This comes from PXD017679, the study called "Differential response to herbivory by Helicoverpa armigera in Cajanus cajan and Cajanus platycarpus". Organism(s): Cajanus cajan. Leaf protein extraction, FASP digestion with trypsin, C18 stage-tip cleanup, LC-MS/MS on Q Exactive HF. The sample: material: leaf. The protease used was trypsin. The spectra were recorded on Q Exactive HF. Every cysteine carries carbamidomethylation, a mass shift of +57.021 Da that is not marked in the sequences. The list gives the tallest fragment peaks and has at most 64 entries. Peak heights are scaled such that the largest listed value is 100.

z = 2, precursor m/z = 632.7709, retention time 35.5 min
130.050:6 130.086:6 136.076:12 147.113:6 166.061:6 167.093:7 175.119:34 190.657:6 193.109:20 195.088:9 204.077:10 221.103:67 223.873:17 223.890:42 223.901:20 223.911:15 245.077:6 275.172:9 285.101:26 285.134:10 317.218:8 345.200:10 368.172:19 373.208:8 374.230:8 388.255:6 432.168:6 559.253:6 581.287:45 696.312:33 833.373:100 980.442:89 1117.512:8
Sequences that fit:
1. M(ox)HFHDCFVR | almost certain, 99%
PTMs: oxidation on M1
Molecular formula: C55H77N17O14S2
Error: -0.4 ppm
Intensity explained: 64%
Backbone bonds with an ion: 6 of 8
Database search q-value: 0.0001
Ions assigned:
y1: 175.119
y4: 581.287
y5: 696.312
y6: 833.373
y7: 980.442
y8++: 559.253
b2: 285.101
b3: 432.168
b2-CH4SO: 221.103
b3-CH4SO: 368.172
internal-HF: 285.134